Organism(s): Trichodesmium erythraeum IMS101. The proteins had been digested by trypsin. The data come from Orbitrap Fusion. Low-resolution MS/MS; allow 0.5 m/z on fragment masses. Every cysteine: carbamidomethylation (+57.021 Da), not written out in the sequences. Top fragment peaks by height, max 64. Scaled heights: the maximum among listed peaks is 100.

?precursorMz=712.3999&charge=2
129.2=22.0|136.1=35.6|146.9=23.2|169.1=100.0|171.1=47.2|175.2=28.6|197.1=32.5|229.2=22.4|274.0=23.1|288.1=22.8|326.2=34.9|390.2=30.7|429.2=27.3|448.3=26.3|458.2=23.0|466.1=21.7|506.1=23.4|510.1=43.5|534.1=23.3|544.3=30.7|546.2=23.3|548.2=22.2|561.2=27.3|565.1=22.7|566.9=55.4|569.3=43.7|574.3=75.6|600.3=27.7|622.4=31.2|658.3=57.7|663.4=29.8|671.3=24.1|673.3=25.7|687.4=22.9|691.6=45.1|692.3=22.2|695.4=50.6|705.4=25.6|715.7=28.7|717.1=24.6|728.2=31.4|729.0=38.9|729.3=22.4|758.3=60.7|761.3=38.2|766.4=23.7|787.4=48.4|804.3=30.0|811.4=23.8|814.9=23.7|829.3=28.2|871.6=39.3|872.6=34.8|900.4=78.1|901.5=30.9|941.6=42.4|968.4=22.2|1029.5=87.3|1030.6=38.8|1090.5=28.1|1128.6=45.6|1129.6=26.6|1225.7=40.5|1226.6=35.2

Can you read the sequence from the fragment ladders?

The neutral mass calculated from the precursor m/z 712.3999 and charge 2+ is 1422.785 Da.

y series (read from the C-terminus; start 19.018, water plus a proton):
y1 175.2: +156.2 = R
y2 274.0: +98.8 = V
y 544.3: +270.3 = a gap (could be N + R, in either order)
y 658.3: +114.0 = N
y 787.4: +129.1 = E
y 900.4: +113.0 = L/I
y 1029.5: +129.1 = E
y 1128.6: +99.1 = V
y 1225.7: +97.1 = P
From the last y ion to the intact peptide (MH+): 198.1 = a gap (could be P + T, or V + V, in either order)

What the steps support is <gap 198.1>PVELEN<gap 270.3>VR; they leave the rest open. L = Leu or Ile.

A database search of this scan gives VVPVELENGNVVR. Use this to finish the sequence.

198.1: VV, 198.137 by calculation
270.3: GNV, 270.133 by calculation
Peptide mass: 1422.783 Da (calculated).

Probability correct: 99%
Labelled peaks:
175.2 y1 +R
274.0 y2 +V
544.3 y5 +GNV
658.3 y6 +N
787.4 y7 +E
900.4 y8 +L
1029.5 y9 +E
1128.6 y10 +V
565.1 y10++
1225.7 y11 +P
663.4 y12++ +V
766.4 b7
171.1 a2
901.5 y8 13C
1030.6 y9 13C
1129.6 y10 13C
1226.6 y11 13C